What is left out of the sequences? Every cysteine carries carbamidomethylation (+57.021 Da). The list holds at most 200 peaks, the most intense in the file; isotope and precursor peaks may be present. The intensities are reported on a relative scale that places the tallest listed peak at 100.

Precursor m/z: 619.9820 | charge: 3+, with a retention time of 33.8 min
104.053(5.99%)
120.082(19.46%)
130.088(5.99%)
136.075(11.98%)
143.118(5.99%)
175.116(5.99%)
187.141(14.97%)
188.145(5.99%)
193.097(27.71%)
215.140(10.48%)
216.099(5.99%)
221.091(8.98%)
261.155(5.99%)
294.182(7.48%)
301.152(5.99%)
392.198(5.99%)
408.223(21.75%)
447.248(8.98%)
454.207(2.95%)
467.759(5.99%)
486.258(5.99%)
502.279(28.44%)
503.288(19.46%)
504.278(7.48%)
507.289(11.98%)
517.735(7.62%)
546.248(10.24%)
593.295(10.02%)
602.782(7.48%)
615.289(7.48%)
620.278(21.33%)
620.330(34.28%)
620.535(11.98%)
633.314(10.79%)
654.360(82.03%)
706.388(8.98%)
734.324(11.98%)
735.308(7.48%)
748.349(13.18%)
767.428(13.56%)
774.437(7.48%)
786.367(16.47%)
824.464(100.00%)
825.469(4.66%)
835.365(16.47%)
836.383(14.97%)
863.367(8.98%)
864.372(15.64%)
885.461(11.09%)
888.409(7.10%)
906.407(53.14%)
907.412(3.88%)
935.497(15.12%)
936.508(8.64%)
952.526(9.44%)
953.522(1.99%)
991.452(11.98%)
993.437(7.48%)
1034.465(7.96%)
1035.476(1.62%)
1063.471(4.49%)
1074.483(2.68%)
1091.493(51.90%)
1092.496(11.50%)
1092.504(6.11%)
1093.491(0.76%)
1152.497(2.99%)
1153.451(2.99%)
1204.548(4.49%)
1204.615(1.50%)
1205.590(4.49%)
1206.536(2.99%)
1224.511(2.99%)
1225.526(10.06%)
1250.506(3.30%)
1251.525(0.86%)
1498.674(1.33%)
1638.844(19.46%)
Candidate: GYMRPETAQGIFVNFK - firm
Modified residues: none; Mass error: -0.1 ppm; Share of listed intensity explained: 57%; Neutral mass: 1856.924 Da; Order not fixed by the main ion series: G1-Y2, M3-E6, F15-K16
Matched peaks:
104.05,M immonium
120.08,F immonium
130.09,y1-NH3
136.08,Y immonium
193.10,a2
221.09,b2
294.18,y2
301.15,int(TAQ)
408.22,y3
507.29,y4
517.74,b9(2+)
546.25,b10(2+)
602.78,b11(2+)
654.36,y5
734.32,b6
767.43,y6
824.46,y7
825.47,y7+i
835.37,b7
888.41,b8-H2O
906.41,b8
907.41,b8+i
935.50,y8-NH3
936.51,y8-NH3+i
952.53,y8
953.52,y8+i
1034.47,b9
1035.48,b9+i
1091.49,b10
1092.50,b10+i
1092.50,b10+i
1093.49,b10+2i
1204.55,b11

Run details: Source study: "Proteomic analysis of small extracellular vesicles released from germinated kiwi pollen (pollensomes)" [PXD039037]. The sample was sourced from Actinidia chinensis. Conditions of this sample: material: extracellular vesicles from pollen; treatment: germinated pollen; medium: germination medium (10% sucrose, boric acid, calcium nitrate). Cleavage enzyme: trypsin. MS used: TripleTOF 6600.